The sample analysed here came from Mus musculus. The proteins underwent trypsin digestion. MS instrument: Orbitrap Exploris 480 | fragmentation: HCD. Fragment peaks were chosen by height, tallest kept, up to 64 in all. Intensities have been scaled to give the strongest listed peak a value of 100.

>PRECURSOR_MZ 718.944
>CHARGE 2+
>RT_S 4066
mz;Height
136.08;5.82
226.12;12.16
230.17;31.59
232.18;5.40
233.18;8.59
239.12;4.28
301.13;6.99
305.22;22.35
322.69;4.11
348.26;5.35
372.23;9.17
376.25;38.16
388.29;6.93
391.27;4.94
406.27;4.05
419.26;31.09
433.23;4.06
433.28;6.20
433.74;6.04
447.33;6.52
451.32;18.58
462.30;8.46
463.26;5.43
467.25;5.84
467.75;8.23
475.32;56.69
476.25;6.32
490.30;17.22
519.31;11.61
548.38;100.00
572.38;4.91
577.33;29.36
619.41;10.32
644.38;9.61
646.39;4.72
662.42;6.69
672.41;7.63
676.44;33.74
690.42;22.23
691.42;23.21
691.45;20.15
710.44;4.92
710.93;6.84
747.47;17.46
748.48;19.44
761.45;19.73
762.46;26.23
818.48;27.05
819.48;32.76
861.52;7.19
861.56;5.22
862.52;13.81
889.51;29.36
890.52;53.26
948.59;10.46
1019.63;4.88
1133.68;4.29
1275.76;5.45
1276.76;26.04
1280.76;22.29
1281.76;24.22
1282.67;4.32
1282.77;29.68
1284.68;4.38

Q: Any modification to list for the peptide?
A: Yes (a TMTpro tag on the N-terminus and a TMTpro tag on K9).

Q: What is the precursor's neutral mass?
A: 1435.873 Da [(m/z − 1.00728) × 2].

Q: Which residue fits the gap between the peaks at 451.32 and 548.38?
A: That is a gap of 97.06, so it matches proline (P) (residue mass 97.05).

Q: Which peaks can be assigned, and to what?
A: 451.32 = y1 | 548.38 = y2 | 619.41 = y3 | 676.44 = y4 | 747.47 = y5 | 419.26 = b1 | 490.30 = b2 | 577.33 = b3 | 690.42 = b4 | 761.45 = b5 | 818.48 = b6 | 889.51 = b7 | 672.41 = b4-H2O | 391.27 = a1 | 462.30 = a2 | 662.42 = a4 | 861.52 = a7 | 226.12 = int. GAP | 305.22 = cleaved tag

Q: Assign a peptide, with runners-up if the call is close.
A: [TMTpro]-NASLAGAPK[TMTpro]
Assignment confidence: 0.99
Runners-up: none close